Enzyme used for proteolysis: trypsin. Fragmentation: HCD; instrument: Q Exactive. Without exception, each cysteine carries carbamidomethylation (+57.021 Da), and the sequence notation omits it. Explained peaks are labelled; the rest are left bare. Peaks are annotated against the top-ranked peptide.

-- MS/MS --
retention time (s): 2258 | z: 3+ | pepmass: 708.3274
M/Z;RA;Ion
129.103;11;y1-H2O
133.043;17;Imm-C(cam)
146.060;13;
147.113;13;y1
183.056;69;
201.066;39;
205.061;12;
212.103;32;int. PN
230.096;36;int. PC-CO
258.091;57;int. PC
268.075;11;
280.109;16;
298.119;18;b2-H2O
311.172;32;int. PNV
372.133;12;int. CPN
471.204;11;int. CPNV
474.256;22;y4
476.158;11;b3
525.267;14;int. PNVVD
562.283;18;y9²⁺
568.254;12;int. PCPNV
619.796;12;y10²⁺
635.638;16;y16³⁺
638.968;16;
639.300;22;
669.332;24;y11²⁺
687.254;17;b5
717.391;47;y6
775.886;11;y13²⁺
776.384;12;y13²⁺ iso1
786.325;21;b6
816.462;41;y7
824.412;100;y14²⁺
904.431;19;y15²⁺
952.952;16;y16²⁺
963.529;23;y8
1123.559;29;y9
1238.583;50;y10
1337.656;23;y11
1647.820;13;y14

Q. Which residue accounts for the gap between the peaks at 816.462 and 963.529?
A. A difference of 147.067 is observed; it matches phenylalanine (F), residue mass 147.068.

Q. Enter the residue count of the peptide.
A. 17 residues in total.

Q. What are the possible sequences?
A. W[+31.9898]PCPNVVDCFVSRPTEK
Estimated probability: 0.90
Close rivals: none found